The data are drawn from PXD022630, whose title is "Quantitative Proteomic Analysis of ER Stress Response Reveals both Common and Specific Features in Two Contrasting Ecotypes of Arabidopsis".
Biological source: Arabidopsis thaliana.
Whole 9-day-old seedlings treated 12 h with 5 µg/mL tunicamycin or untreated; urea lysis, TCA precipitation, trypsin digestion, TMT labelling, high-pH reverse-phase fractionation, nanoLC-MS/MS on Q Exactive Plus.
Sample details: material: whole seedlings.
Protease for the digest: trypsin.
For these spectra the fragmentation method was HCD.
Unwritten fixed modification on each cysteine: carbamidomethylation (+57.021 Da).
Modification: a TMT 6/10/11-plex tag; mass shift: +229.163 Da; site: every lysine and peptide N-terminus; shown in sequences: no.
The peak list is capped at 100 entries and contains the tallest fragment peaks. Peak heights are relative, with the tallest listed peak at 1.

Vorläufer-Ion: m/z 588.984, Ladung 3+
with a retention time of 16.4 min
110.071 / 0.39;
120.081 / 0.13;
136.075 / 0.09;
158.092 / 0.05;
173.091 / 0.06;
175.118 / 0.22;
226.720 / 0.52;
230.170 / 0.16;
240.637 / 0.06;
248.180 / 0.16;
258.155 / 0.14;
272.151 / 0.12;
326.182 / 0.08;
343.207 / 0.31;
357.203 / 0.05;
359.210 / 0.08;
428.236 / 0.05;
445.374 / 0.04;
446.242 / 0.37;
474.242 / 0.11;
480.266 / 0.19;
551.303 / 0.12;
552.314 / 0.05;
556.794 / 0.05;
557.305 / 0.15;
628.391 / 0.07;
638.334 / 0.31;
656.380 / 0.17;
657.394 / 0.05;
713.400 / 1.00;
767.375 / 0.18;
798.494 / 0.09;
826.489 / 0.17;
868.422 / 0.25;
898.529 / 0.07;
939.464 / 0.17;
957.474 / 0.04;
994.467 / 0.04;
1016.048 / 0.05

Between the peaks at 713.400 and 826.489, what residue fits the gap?
The spacing comes out at 113.089. That corresponds to leucine or isoleucine (L/I), residue mass 113.084.

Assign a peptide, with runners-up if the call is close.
{"ESPLGLATESAHPAR": "99%"}

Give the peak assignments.
| m/z | ion |
|---|---|
| 110.071 | imm H |
| 158.092 | y1-NH3 |
| 173.091 | internal-AT |
| 175.118 | y1 |
| 230.170 | cleaved tag |
| 240.637 | y4++ |
| 326.182 | y3-NH3 |
| 343.207 | y3 |
| 359.210 | b1 |
| 428.236 | b2-H2O |
| 446.242 | b2 |
| 480.266 | y4 |
| 551.303 | y5 |
| 552.314 | y5 isotope |
| 628.391 | a4 |
| 638.334 | y6 |
| 656.380 | b4 |
| 657.394 | b4 isotope |
| 713.400 | b5 |
| 767.375 | y7 |
| 798.494 | a6 |
| 826.489 | b6 |
| 868.422 | y8 |
| 939.464 | y9 |

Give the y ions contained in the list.
y1, y3, y4, y5, y6, y7, y8 and y9.